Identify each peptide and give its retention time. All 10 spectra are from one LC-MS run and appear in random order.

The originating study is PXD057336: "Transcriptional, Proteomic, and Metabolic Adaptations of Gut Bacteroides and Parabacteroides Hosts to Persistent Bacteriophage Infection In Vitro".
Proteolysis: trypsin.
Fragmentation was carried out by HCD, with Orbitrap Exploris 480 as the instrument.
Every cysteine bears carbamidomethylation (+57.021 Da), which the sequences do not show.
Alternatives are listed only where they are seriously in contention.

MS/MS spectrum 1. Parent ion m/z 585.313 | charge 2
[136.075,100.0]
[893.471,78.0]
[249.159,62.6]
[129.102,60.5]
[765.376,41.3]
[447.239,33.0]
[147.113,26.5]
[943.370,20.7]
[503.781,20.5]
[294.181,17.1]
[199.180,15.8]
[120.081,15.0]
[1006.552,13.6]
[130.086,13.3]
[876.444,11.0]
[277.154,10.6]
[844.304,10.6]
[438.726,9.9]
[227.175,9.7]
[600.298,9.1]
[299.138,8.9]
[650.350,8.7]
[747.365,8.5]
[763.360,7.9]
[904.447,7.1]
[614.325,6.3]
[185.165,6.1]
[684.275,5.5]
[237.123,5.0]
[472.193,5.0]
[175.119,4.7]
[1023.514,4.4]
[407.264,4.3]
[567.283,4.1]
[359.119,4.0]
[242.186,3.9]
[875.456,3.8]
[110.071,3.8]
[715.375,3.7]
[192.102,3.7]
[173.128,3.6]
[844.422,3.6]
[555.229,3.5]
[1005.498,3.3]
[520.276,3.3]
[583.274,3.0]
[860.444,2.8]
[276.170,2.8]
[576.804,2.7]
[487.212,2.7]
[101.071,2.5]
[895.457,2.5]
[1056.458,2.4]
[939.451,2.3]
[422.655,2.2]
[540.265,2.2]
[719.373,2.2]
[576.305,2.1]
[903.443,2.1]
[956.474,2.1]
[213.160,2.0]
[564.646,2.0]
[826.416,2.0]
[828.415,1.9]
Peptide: YLKDNELFK
Reliability: very high, 99%
Fragment annotation: y1 +K at 147.113; y2 +F at 294.181; y3 +L at 407.264; y5 +NE at 650.350; y6 +D at 765.376; y7 +K at 893.471; y7^2+ at 447.239; y8 +L at 1006.552; y8^2+ at 503.781; b2 +YL at 277.154; b4 +KD at 520.276; b6 +NE at 763.360; b7 +L at 876.444; b7^2+ at 438.726; b8 +F at 1023.514; y1-H2O at 129.102; y1-NH3 at 130.086; y2-H2O at 276.170; y6-H2O at 747.365; y7-H2O at 875.456; b8-H2O at 1005.498; a2 at 249.159; precursor-H2O^2+ at 576.305; precursor-NH3^2+ at 576.804; LK internal at 242.186; DNE internal at 359.119; KDNE internal at 487.212; immonium F at 120.081; immonium Y at 136.075
Likely co-fragmented peptide: IIVCEYCGR, charge 2, m/z 585.27; its peaks: y1 at 175.119; b2 at 227.175; y5 at 684.275; y6 at 844.304; y7 at 943.370; y8 at 1056.458
Retention time: 50.1 min

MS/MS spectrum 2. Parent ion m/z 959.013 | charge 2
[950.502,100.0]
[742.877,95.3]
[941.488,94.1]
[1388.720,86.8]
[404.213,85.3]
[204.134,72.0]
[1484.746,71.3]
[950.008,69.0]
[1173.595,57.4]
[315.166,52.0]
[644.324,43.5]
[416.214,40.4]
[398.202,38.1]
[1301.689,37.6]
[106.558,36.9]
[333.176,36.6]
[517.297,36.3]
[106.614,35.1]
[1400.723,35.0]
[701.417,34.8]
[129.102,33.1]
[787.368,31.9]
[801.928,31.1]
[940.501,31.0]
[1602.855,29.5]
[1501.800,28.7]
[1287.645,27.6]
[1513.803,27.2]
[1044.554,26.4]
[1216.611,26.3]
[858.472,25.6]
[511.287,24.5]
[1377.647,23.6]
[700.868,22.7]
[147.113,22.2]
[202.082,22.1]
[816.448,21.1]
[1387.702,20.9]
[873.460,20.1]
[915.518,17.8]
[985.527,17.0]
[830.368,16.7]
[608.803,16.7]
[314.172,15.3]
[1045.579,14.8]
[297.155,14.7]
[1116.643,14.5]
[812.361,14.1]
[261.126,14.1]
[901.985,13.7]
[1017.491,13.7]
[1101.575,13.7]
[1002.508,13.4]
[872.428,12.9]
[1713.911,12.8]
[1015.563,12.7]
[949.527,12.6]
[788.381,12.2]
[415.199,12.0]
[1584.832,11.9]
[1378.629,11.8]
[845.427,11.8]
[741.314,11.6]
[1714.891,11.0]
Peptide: NSLTLSKEEVDALIAEGK
Reliability: very high, 99%
Fragment annotation: y1 +K at 147.113; y2 +G at 204.134; y3 +E at 333.176; y4 +A at 404.213; y5 +I at 517.297; y7 +AL at 701.417; y8 +D at 816.448; y9 +V at 915.518; y10 +E at 1044.554; y11 +E at 1173.595; y12 +K at 1301.689; y13 +S at 1388.720; y14 +L at 1501.800; y15 +T at 1602.855; y15^2+ at 801.928; y16^2+ +L at 858.472; y17^2+ +S at 901.985; b2 +NS at 202.082; b3 +L at 315.166; b4 +T at 416.214; b8 at 873.460; b9 +E at 1002.508; b10 +V at 1101.575; b11 +D at 1216.611; b11^2+ at 608.803; b12 +A at 1287.645; b12^2+ at 644.324; b13 +L at 1400.723; b13^2+ at 700.868; b14 +I at 1513.803; b15 +A at 1584.832; y1-H2O at 129.102; b3-H2O at 297.155; b4-H2O at 398.202; b5-H2O at 511.287; precursor-H2O^2+ at 950.008; precursor-NH3^2+ at 950.502; IAE internal at 314.172
Retention time: 79.2 min

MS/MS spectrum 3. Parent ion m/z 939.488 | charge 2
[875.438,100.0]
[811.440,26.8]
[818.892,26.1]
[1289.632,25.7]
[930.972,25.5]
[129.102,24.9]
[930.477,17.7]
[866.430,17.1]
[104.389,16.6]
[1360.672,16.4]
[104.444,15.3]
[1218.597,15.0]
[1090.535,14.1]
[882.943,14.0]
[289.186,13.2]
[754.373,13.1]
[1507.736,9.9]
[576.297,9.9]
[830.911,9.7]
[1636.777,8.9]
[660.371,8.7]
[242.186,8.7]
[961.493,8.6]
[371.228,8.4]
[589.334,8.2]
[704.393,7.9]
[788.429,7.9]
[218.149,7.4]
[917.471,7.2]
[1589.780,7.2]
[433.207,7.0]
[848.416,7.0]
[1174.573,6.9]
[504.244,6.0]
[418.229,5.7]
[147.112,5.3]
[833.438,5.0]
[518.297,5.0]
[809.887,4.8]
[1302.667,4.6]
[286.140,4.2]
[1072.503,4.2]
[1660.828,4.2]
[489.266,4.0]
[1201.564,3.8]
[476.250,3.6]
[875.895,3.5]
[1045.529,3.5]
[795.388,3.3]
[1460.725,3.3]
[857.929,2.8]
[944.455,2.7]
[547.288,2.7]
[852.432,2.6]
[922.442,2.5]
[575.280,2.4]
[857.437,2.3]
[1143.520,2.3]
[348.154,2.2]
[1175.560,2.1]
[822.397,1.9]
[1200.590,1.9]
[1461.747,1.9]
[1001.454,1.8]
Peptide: IKEFAAQEQEKSAEAAK
Reliability: very high, 99%
Fragment annotation: y1 +K at 147.112; y2 +A at 218.149; y3 +A at 289.186; y4 +E at 418.229; y5 +A at 489.266; y6 +S at 576.297; y7 +K at 704.393; y8 +E at 833.438; y9 +Q at 961.493; y10 +E at 1090.535; y11 +Q at 1218.597; y12 +A at 1289.632; y13 +A at 1360.672; y14 +F at 1507.736; y14^2+ at 754.373; y15 +E at 1636.777; y15^2+ at 818.892; y16^2+ +K at 882.943; b2 +IK at 242.186; b3 +E at 371.228; b4 +F at 518.297; b5 +A at 589.334; b6 +A at 660.371; b7 +Q at 788.429; b8 +E at 917.471; b9 +Q at 1045.529; b10 +E at 1174.573; b11 +K at 1302.667; b13 +SA at 1460.725; b14 +E at 1589.780; b14^2+ at 795.388; b15 +A at 1660.828; b15^2+ at 830.911; b16^2+ +A at 866.430; y1-H2O at 129.102; y11-H2O at 1200.590; y11-NH3 at 1201.564; y15-H2O^2+ at 809.887; b15-NH3^2+ at 822.397; precursor-H2O^2+ at 930.477; precursor-NH3^2+ at 930.972; EFA internal at 348.154; KEFA internal at 476.250
Retention time: 37.1 min

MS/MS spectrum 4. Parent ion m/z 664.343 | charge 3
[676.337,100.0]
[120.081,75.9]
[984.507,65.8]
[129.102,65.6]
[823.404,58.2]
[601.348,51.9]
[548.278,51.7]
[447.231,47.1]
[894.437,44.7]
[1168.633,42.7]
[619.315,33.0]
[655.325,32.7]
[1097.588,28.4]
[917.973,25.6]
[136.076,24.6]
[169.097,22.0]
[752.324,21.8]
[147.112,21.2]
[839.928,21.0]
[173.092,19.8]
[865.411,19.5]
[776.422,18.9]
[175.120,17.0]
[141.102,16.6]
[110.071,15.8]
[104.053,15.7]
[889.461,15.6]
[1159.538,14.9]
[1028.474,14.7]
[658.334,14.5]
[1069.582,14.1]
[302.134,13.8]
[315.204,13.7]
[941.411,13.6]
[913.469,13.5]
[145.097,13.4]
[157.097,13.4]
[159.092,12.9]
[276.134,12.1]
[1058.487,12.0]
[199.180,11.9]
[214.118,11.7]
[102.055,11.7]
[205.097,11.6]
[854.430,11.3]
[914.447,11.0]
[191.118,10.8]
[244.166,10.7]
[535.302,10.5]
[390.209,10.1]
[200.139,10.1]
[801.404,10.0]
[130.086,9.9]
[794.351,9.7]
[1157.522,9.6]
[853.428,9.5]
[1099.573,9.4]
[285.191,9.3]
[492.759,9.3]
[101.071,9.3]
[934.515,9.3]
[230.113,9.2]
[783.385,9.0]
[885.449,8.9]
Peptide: GVGVLSREDAIAFGATGGTGR
Reliability: high, 90%
Fragment annotation: y1 +R at 175.120; y4 +GTG at 390.209; y5 +G at 447.231; y6 +T at 548.278; y7 +A at 619.315; y8 +G at 676.337; y9 +F at 823.404; y10 +A at 894.437; y16^2+ at 783.385; y17^2+ +L at 839.928; y18^2+ +V at 889.461; y19^2+ +G at 917.973; b2 +GV at 157.097; b3 +G at 214.118; b9 at 913.469; b10 +A at 984.507; b10^2+ at 492.759; b11 +I at 1097.588; b12 +A at 1168.633; a2 at 129.102; FG internal at 205.097; GAT internal at 230.113; AFG internal at 276.134; immonium E at 102.055; immonium F at 120.081
Likely co-fragmented peptide: TAEYIDDIM(+15.99)SR, charge 2, m/z 665.30; its peaks: b2 at 173.092; b3 at 302.134; y6 at 752.324; y7 at 865.411; y8 at 1028.474
Retention time: 67.7 min

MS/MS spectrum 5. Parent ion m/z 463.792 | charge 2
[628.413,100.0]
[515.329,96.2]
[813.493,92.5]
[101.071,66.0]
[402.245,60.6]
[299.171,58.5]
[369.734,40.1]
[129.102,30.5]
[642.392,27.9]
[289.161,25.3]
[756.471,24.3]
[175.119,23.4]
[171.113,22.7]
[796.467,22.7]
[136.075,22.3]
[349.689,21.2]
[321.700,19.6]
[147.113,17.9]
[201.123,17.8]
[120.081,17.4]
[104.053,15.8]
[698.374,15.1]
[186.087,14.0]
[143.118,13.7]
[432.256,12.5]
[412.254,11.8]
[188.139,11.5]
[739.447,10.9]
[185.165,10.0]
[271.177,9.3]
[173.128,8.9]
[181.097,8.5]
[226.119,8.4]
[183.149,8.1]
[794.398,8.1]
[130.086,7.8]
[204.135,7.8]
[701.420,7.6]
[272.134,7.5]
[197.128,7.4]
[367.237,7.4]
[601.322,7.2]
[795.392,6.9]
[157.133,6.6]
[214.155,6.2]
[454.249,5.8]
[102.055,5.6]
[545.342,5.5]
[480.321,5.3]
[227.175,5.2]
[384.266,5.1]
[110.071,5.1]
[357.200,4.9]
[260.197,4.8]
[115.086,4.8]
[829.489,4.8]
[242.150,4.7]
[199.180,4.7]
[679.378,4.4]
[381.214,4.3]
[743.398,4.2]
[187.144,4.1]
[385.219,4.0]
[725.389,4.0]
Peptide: LGQLLLNR
Reliability: very high, 99%
Fragment annotation: y1 +R at 175.119; y2 +N at 289.161; y3 +L at 402.245; y4 +L at 515.329; y5 +L at 628.413; y6 +Q at 756.471; y7 +G at 813.493; b2 +LG at 171.113; b3 +Q at 299.171; b4 +L at 412.254; y2-NH3 at 272.134; y3-NH3 at 385.219; y6-NH3 at 739.447; y7-NH3 at 796.467; a2 at 143.118; a3 at 271.177; GQ internal at 186.087; LL-CO internal at 199.180; QL-CO internal at 214.155; LL internal at 227.175; QL internal at 242.150; immonium Q at 101.071
Retention time: 60.1 min

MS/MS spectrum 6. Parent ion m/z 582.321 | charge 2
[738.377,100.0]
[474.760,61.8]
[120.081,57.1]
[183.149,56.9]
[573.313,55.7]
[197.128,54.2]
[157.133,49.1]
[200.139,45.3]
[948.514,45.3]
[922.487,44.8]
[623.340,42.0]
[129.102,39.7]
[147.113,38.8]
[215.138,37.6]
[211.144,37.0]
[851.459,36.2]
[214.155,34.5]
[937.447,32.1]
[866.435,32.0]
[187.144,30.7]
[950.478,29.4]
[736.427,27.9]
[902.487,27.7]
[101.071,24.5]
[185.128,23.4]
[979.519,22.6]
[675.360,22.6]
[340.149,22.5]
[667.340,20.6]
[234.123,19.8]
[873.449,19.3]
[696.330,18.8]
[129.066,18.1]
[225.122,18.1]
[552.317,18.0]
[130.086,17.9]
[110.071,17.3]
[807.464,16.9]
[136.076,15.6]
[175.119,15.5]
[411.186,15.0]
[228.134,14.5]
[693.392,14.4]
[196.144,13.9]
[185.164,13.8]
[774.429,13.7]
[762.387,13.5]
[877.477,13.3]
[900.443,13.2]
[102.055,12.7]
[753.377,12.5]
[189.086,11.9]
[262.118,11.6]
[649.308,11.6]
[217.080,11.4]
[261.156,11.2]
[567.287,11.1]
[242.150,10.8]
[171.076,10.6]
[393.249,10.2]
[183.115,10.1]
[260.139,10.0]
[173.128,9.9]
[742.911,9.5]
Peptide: QLDALTEFVK
Reliability: very high, 99%
Fragment annotation: y1 +K at 147.113; y3 +FV at 393.249; y5 +TE at 623.340; y6 +L at 736.427; y7 +A at 807.464; y8 +D at 922.487; b2 +QL at 242.150; y1-H2O at 129.102; y1-NH3 at 130.086; b2-NH3 at 225.122; b3-NH3 at 340.149; b4-NH3 at 411.186; b7-H2O at 753.377; b8-H2O at 900.443; a1 at 101.071; a2 at 214.155; precursor-H2O^2+ at 573.313; immonium E at 102.055; immonium F at 120.081
Retention time: 81.5 min

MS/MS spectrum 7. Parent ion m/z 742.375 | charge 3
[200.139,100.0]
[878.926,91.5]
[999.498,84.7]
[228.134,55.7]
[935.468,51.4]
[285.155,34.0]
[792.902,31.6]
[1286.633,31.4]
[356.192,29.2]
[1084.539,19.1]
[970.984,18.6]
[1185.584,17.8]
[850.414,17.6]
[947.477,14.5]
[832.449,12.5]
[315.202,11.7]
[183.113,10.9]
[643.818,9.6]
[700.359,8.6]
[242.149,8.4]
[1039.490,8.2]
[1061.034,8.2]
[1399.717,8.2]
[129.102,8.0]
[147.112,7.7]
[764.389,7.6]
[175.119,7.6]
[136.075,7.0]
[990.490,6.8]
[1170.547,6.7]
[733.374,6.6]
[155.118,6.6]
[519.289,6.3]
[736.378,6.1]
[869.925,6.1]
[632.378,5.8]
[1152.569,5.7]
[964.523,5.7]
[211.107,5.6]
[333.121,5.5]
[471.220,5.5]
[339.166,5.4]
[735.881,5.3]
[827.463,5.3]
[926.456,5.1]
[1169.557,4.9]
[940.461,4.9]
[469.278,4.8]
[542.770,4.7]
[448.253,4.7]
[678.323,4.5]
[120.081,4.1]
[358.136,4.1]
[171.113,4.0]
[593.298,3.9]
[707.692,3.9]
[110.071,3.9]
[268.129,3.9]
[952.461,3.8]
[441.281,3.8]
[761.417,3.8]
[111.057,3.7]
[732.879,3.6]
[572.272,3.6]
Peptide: NLGALGDGGAITTHDAELATTAR
Reliability: very high, 99%
Fragment annotation: y1 +R at 175.119; y4 +TTA at 448.253; y5 +A at 519.289; y6 +L at 632.378; y7 +E at 761.417; y8 +A at 832.449; y9 +D at 947.477; y10 +H at 1084.539; y10^2+ at 542.770; y11 +T at 1185.584; y11^2+ at 593.298; y12 +T at 1286.633; y12^2+ at 643.818; y13 +I at 1399.717; y13^2+ at 700.359; y14^2+ +A at 735.881; y15^2+ +G at 764.389; y16^2+ +G at 792.902; y17^2+ +D at 850.414; y18^2+ +G at 878.926; y19^2+ +L at 935.468; y20^2+ +A at 970.984; y21^2+ +G at 999.498; b2 +NL at 228.134; b3 +G at 285.155; b4 +A at 356.192; b5 +L at 469.278; b21^2+ at 990.490; y18-H2O^2+ at 869.925; y19-H2O^2+ at 926.456; b2-NH3 at 211.107; b3-NH3 at 268.129; b4-NH3 at 339.166; a2 at 200.139; a5 at 441.281; precursor-H2O^3+ at 736.378; LG internal at 171.113; LGA internal at 242.149; immonium H at 110.071
Retention time: 66.7 min

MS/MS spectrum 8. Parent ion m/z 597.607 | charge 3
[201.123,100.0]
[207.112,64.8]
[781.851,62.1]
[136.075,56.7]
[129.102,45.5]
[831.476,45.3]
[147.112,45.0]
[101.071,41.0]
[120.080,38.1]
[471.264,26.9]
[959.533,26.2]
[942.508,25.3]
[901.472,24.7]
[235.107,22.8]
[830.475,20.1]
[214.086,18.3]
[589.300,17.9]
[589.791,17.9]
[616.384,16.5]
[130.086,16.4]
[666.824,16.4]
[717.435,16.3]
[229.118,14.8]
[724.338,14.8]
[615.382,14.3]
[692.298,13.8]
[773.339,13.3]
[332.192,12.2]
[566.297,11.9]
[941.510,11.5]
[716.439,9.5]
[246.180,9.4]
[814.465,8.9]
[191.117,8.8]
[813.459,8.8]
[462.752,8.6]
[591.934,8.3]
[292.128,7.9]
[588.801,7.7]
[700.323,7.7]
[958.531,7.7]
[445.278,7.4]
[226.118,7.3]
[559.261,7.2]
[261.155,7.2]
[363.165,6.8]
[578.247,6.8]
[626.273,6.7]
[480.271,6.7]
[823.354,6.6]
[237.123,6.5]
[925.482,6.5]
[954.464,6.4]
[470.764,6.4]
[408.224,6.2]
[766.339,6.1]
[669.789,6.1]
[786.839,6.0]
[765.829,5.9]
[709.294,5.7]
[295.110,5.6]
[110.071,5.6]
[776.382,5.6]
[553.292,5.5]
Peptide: DLDDNRPHQYEFNK
Reliability: very high, 99%
Fragment annotation: y1 +K at 147.112; y2 +N at 261.155; y3 +F at 408.224; y5 +YE at 700.323; y10^2+ at 666.824; y11^2+ +D at 724.338; y12^2+ +D at 781.851; y13^3+ +L at 559.261; b2 +DL at 229.118; b11^2+ at 692.298; b12^2+ +F at 765.829; y1-H2O at 129.102; y1-NH3 at 130.086; y12-NH3^2+ at 773.339; a2 at 201.123; precursor-NH3^3+ at 591.934; immonium Q at 101.071; immonium H at 110.071; immonium F at 120.080; immonium Y at 136.075
Retention time: 43.4 min

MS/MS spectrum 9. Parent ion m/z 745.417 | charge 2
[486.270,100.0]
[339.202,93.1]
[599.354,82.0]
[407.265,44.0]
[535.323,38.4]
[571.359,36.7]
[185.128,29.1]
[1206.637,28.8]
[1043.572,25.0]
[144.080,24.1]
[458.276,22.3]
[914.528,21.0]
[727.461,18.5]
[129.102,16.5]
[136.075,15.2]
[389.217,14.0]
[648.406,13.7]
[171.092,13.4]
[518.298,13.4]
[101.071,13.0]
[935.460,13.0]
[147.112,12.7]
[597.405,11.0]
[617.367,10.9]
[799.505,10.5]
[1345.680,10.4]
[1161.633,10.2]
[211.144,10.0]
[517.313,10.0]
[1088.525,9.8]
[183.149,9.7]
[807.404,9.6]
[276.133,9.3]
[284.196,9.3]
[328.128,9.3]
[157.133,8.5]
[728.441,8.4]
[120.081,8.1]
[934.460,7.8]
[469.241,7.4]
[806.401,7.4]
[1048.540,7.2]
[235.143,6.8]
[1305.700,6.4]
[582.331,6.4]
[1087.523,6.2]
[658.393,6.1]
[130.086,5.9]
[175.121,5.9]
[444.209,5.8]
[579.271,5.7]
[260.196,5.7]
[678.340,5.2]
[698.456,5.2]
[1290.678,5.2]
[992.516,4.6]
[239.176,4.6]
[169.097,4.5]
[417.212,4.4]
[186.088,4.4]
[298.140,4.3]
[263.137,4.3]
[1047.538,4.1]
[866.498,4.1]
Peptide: IAVYEDTTPLLVR
Reliability: very high, 99%
Fragment annotation: y1 +R at 175.121; y5 at 597.405; y6 +T at 698.456; y7 +T at 799.505; y8 +D at 914.528; y9 +E at 1043.572; y10 +Y at 1206.637; y11 +V at 1305.700; b2 +IA at 185.128; b3 +V at 284.196; a2 at 157.133; immonium Y at 136.075
Retention time: 82.6 min

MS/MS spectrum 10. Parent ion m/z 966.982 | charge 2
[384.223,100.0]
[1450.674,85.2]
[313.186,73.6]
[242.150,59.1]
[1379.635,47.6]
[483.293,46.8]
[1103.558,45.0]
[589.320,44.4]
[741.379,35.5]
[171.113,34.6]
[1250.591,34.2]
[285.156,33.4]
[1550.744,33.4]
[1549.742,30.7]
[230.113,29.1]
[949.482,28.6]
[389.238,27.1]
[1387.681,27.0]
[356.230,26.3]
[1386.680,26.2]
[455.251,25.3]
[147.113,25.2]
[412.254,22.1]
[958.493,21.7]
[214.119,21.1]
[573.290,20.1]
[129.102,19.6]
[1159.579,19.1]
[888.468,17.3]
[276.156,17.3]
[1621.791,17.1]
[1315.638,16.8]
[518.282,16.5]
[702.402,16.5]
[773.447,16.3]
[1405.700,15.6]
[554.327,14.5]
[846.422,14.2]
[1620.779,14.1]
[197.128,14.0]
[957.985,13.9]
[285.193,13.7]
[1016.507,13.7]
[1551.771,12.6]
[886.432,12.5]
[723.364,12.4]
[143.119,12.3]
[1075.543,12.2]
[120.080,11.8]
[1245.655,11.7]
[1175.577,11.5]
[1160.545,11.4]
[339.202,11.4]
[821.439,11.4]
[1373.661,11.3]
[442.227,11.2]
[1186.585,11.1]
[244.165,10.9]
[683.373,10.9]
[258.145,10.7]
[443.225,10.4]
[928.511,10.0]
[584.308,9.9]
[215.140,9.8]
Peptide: AVAAAVAEM(+15.99)SQDAIAELEK
Reliability: very high, 99%
Fragment annotation: y1 +K at 147.113; y2 +E at 276.156; y3 +L at 389.238; y4 +E at 518.282; y5 +A at 589.320; y6 +I at 702.402; y7 +A at 773.447; y8 +D at 888.468; y10 +SQ at 1103.558; y11 +M(+15.99) at 1250.591; y12 +E at 1379.635; y13 +A at 1450.674; y14 +V at 1549.742; y15 +A at 1620.779; b2 +AV at 171.113; b3 +A at 242.150; b4 +A at 313.186; b5 +A at 384.223; b6 +V at 483.293; b7 +A at 554.327; b8 +E at 683.373; y1-H2O at 129.102; y2-H2O at 258.145; y12-CH4SO at 1315.638; y13-CH4SO at 1386.680; a2 at 143.119; a4 at 285.193; a5 at 356.230; precursor-H2O^2+ at 957.985; AAA internal at 214.119; precursor-H2O^2+ isotope at 958.493; y13-CH4SO isotope at 1387.681; y14 isotope at 1550.744; y15 isotope at 1621.791
Retention time: 103.1 min